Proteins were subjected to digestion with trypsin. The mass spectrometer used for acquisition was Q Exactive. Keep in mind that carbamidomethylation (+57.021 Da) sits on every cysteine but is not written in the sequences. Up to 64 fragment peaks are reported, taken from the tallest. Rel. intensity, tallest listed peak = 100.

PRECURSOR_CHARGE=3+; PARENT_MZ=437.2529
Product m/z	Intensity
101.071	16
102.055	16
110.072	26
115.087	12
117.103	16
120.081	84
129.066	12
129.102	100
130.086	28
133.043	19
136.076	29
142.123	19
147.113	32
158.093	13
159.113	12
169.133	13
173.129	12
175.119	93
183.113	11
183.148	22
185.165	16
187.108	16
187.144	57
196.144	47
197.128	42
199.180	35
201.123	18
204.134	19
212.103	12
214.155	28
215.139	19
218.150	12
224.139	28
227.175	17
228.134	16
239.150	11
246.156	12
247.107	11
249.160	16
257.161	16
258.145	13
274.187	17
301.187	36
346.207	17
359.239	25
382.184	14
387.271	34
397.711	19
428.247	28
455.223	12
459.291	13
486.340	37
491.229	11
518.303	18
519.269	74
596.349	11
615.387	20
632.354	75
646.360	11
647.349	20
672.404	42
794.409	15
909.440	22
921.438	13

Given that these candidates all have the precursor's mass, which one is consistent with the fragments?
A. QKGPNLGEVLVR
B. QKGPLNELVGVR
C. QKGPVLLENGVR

QKGPNLGEVLVR, candidate A.

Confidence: good
Labelled peaks:
| m/z | ion |
|---|---|
| 175.119 | y1 |
| 120.081 | b2-H2O^2 |
| 672.404 | y6 |
| 486.340 | y4 |
| 387.271 | y3 |
| 615.387 | y5 |
| 518.303 | y10-H2O^2 |
| 274.187 | y2 |
| 101.071 | a1 |
| 257.161 | b2 |
| 102.055 | imm E |
| 158.093 | y1-NH3 |
| 239.150 | b2-H2O |